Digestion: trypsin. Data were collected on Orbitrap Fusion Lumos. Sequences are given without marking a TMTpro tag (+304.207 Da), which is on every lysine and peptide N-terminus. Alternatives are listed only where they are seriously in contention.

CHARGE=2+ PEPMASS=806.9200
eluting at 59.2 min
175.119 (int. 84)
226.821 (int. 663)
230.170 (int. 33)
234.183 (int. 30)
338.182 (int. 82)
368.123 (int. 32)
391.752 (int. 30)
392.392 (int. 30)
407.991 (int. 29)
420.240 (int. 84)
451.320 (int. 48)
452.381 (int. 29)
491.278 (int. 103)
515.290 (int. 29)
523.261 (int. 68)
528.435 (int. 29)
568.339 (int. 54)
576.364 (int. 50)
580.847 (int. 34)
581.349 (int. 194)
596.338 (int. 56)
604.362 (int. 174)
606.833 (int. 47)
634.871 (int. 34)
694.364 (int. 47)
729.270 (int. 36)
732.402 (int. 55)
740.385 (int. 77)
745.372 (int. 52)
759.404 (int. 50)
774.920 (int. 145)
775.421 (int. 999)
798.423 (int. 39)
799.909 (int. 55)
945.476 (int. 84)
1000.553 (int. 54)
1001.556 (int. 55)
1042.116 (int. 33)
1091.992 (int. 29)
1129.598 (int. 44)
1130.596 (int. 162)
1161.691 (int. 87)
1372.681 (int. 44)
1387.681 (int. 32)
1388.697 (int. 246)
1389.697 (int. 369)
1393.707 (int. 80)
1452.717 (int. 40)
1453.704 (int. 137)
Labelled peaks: 604.362 [b3], 774.920 [p-CH4SO^2+], 491.278 [b2], 175.119 [y1], 420.240 [b1], 945.476 [y8-CH4SO], 338.182 [y2], 523.261 [y4], 576.364 [a3], 1129.598 [y10-CH4SO]
Candidate: DALPLM(+15.99)ENAYR
Probability: 90%
Mass error: +0.2 ppm
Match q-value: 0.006